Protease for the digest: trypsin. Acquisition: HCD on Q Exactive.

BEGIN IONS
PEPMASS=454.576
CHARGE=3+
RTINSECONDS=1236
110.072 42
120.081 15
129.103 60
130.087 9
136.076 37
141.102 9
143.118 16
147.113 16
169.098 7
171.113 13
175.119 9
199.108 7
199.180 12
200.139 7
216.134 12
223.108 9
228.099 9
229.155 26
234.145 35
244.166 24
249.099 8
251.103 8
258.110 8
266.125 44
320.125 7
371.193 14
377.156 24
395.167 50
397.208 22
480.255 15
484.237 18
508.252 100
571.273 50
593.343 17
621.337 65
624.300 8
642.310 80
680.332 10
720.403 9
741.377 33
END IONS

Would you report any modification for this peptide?
No reportable modification.

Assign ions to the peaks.
147.113: y1
234.145: y2
397.208: y3
199.108: y3++
484.237: y4
571.273: y5
642.310: y6
741.377: y7
371.193: y7++
266.125: b2
395.167: b3
508.252: b4
621.337: b5
720.403: b6
129.103: y1-H2O
130.087: y1-NH3
216.134: y2-H2O
624.300: y6-H2O
249.099: b2-NH3
377.156: b3-H2O
480.255: a4
593.343: a5
143.118: int(VA-CO)
171.113: int(VA)
223.108: int(SY-CO)
251.103: int(SY)
258.110: int(QE)
110.072: imm(H)
136.076: imm(Y)

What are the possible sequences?
HQELIVASSYSK
Assignment confidence: near certain

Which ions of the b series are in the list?
b2, b3, b4, b5 and b6.

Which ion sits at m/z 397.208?
m/z 397.208 is y3: the last 3 residues (YSK), charge 1+.

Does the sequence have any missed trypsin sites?
No.

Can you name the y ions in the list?
y1, y2, y3, y4, y5, y6 and y7.